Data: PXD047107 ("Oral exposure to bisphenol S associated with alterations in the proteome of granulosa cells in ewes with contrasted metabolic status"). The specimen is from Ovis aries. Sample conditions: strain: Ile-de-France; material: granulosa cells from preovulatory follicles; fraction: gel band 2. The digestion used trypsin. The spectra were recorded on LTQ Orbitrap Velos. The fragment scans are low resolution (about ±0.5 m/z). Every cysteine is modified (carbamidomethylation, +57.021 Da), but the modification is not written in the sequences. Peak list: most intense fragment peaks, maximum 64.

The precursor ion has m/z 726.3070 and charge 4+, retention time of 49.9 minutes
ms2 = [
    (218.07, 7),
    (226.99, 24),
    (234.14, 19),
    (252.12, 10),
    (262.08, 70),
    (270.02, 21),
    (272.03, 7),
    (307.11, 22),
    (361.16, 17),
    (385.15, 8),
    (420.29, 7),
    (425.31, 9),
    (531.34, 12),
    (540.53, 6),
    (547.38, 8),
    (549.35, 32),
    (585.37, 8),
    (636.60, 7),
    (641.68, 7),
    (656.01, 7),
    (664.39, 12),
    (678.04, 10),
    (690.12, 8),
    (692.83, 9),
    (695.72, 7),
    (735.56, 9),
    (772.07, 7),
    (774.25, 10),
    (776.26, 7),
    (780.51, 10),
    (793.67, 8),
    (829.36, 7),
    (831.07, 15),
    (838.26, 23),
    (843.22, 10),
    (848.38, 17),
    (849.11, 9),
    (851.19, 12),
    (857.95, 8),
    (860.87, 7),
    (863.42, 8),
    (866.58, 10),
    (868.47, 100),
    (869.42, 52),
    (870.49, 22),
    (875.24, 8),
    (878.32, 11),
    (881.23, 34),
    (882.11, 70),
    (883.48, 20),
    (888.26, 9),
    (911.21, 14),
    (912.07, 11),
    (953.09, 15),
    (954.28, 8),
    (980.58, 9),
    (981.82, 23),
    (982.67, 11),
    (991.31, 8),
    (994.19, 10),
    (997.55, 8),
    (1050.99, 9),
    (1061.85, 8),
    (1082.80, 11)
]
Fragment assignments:
mz,ion
307.11,y2
420.29,y3
549.35,y4
664.39,y5
868.47,y7
656.01,y17+++
848.38,y22+++
881.23,y23+++
262.08,b2
361.16,b3
585.37,b5
911.21,b16++
531.34,y4-H2O
991.31,b9-H2O
234.14,a2
1082.80,b19-H2O++ or y9
869.42,y7 M+1
Proposed peptide: TCVADESHAGCEKSLHTLFGDELCK plus a calcium ion in place of two protons (+37.947 Da), site not determined 90%
From protein: Albumin (ALB, P02769) | Neutral mass: 2901.199 Da